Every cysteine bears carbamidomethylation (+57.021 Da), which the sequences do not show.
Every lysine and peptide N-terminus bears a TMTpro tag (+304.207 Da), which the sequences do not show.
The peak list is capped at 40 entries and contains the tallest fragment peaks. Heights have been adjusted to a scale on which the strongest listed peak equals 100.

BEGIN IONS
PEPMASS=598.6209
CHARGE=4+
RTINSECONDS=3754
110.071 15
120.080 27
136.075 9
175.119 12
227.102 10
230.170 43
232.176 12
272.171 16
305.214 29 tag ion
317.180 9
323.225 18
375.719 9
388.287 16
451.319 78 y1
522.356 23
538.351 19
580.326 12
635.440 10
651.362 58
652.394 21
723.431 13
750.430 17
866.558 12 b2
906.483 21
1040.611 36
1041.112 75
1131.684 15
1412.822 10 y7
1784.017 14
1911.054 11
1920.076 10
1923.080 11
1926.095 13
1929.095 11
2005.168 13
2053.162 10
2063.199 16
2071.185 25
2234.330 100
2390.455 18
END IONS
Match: KELGLEKDDK
Reliability: 90%
Mods: only the fixed ones; Calculated mass: 2390.4527 Da; Backbone bonds with an ion: 3 of 9; Neutral mass: 2390.454 Da

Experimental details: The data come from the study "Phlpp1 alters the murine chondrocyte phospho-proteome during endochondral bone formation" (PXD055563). The biological material was derived from Mus musculus. Conditions of this sample: material: chondrocytes; extract: total protein (unenriched); fraction: 09. Enzymatic digestion was performed using trypsin. The instrument was Orbitrap Fusion Lumos.